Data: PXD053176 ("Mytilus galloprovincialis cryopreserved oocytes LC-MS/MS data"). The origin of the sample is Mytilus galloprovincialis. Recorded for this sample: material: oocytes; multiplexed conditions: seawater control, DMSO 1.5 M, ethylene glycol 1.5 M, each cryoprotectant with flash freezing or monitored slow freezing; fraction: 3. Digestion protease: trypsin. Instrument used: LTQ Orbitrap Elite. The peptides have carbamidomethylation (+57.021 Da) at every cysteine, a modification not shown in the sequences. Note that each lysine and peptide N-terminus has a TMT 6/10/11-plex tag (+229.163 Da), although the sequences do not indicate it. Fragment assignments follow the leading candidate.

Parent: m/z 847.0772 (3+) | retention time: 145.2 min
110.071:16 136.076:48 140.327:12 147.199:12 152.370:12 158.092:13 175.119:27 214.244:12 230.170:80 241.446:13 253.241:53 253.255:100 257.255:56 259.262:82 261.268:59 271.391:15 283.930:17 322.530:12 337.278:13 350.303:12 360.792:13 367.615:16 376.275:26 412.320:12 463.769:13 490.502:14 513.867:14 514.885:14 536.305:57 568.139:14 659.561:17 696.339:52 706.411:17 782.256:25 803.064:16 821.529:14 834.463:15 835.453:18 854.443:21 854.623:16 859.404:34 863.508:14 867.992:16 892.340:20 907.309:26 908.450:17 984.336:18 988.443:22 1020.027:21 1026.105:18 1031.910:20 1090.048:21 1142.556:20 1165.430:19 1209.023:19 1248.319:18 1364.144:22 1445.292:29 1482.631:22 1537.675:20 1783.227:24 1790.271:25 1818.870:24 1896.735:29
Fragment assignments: 136.076 imm. Y, 230.170 whole tag, 376.275 y1, 536.305 y2, 696.339 b4, 706.411 y4, 835.453 y5, 859.404 b5, 988.443 b6
Proposed peptide: TYSDYESLNECLEGICK, 90%
Mods: only the fixed ones
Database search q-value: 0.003
Measured neutral mass: 2538.210 Da
Stretches of unproven order: T1-D4, S7-L12, G14-I15